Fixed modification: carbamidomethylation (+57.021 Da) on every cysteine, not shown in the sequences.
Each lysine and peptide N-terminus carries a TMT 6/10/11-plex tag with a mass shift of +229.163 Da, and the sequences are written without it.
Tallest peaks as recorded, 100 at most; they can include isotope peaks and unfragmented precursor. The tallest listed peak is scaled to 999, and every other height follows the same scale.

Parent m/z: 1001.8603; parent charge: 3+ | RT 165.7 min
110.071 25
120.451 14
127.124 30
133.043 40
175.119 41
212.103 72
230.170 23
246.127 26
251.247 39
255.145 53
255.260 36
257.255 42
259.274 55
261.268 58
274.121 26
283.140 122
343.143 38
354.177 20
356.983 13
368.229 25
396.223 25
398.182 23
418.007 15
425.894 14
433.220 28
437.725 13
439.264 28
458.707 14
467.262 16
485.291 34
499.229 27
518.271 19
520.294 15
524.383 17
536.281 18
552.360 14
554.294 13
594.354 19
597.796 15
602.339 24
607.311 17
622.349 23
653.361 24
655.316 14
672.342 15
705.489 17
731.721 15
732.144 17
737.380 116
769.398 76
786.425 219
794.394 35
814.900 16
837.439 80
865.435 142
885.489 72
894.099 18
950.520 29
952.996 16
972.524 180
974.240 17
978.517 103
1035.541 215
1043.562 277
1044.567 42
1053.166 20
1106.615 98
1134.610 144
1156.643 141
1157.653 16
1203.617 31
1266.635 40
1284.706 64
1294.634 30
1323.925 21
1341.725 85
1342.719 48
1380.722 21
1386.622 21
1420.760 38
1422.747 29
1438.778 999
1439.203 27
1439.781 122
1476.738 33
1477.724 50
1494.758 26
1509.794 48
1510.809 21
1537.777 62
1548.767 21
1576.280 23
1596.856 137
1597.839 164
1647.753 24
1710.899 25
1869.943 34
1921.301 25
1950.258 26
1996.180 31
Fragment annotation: y1 = 175.12 | y6 = 786.43 | y7 = 885.49 | y8 = 972.52 | y9 = 1043.56 | y10 = 1156.64 | y12 = 1284.71 | y13 = 1341.73 | y14 = 1438.78 | y16 = 1596.86 | y18 = 1869.94 | b3 = 485.29 | b4 = 622.35 | b5 = 737.38 | b6 = 794.39 | b7 = 865.44 | b7^2 = 433.22 | b8 = 978.52 | b9 = 1035.54 | b9^2 = 518.27 | b10 = 1134.61 | b11 = 1294.63 | b13 = 1494.76 | y5-NH3 = 672.34 | y6-NH3 = 769.40 | y14-H2O = 1420.76 | b13-H2O = 1476.74 | a4 = 594.35 | a7 = 837.44 | a8 = 950.52 | a10 = 1106.62 | a11 = 1266.64 | internal-PN = 212.10 | internal-CI-CO = 246.13 | internal-CI = 274.12 | internal-APGG = 283.14 | internal-PGGAI = 396.22 | internal-PNW = 398.18 | internal-PGGAIA = 467.26 | internal-PNWT = 499.23 | imm(H) = 110.07 | imm(C(cam)) = 133.04 | whole tag = 230.17 | tag reporter = 127.12 | y9 isotope = 1044.57 | y10 isotope = 1157.65 | y13 isotope = 1342.72 | y14 isotope = 1439.78
Proposed peptide: GPTHDGALGVCISAPGGAIASVPNWTLR
Chance of being right: 99%
Also possible: none
PTMs: only the fixed ones
Calculated monoisotopic mass: 3002.5599 Da
Error: -0.3 ppm
Explained intensity: 75%
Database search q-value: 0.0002
Protein's organism: Mytilus galloprovincialis
Precursor neutral mass: 3002.559 Da
Order taken from the database: G1-T3, G17-A18, P23-L27

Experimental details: The sample was taken from Mytilus galloprovincialis. Recorded for this sample: run type: fraction series; material: gills; mixed conditions: control, solvent control (acetone) and TDCPP 10 µg/L at 7 and 28 days; extract: high pH reversed-phase peptide fraction; fraction: fraction 7. The peptides result from digestion with trypsin. Acquisition was done on LTQ Orbitrap Elite.